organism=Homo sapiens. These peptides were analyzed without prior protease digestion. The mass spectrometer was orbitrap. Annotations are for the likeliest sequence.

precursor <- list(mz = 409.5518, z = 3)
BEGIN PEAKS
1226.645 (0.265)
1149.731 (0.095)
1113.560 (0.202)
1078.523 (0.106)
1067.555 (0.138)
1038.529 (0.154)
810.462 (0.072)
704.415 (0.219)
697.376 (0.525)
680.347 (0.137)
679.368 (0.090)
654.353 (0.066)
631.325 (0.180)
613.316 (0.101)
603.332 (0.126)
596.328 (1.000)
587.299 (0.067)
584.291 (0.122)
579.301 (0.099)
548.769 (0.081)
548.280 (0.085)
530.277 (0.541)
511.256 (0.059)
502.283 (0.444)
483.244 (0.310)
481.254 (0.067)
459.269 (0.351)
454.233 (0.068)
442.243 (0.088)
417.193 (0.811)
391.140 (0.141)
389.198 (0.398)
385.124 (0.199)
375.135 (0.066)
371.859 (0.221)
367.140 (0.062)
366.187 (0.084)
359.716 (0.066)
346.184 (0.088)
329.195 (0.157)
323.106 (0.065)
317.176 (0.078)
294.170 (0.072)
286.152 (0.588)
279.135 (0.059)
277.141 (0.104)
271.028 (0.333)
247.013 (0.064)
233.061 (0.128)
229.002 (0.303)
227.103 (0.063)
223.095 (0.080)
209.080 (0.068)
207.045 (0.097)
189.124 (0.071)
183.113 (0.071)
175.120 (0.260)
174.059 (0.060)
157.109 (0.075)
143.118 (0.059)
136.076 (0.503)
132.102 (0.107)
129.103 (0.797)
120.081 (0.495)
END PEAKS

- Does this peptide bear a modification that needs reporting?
  None.

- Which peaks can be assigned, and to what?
  - y1, 132.102
- y2, 189.124
- y4, 459.269
- y5, 596.328
- y6, 697.376
- y7, 810.462
- b2, 286.152
- b3, 417.193
- b4, 530.277
- b5, 631.325
- b8, 1038.529
- b9^2+, 548.280
- y4-NH3, 442.243
- y5-NH3, 579.301
- y6-H2O, 679.368
- y6-NH3, 680.347
- b5-H2O, 613.316
- b7-NH3^2+, 454.233
- b8-NH3^2+, 511.256
- b9-NH3, 1078.523
- a3, 389.198
- a4, 502.283
- a5, 603.332
- p, 1226.645
- internal HR, 294.170
- internal MLTH, 483.244

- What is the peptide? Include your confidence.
  REMLTHRNGL
Conf.: 99%

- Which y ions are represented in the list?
  y1, y2, y4, y5, y6 and y7.

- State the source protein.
  Hypoxia-inducible factor 1-alpha (HIF1A, Q16665), residues 145 to 154.

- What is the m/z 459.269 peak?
  The ion y4 accounts for m/z 459.269: the last 4 residues (RNGL), charge 1+.